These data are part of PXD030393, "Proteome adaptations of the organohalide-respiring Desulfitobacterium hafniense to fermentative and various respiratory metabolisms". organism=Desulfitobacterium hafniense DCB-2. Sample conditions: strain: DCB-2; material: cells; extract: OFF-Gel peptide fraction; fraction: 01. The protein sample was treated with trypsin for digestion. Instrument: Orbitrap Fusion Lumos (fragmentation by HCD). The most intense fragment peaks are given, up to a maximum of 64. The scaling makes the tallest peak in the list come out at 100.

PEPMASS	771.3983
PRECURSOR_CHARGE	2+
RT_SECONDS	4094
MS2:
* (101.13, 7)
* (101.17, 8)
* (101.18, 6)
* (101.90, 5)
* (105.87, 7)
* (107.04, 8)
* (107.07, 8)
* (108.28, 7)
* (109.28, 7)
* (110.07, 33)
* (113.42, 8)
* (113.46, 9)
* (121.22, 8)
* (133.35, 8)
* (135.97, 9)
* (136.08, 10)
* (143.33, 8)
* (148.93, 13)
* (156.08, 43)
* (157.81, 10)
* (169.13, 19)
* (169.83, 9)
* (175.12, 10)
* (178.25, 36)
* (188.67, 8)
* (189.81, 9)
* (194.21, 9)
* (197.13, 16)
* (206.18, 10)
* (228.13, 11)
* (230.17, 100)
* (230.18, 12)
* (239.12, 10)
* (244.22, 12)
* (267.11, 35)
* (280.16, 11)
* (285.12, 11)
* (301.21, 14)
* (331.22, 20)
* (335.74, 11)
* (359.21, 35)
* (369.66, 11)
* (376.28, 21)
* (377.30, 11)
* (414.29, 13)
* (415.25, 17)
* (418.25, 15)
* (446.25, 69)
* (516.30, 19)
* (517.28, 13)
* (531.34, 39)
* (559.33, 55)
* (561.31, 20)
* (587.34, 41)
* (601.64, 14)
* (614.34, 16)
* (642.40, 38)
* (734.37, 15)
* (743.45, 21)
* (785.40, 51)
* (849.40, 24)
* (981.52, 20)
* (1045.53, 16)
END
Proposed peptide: [TMT6plex]-GAGTAM[Oxidation]DPVLVEH
Confidence: confident
Formula: C63[13C]4H109N16[15N]O22S
Calculated mass: 1540.7758 Da
Precursor mass error: +4.0 ppm
Matched intensity: 36%
Cleavages seen: 8 of 12
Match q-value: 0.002
Organism: Desulfitobacterium hafniense
Measured neutral mass: 1540.782 Da
Assignments:
110.07 imm(H)
156.08 y1
230.17 cleaved tag
267.11 y2-H2O
285.12 y2
415.25 b3
516.30 b4
587.34 b5
734.37 b6
785.40 b7-CH4SO
849.40 b7
981.52 b9-CH4SO
1045.53 b9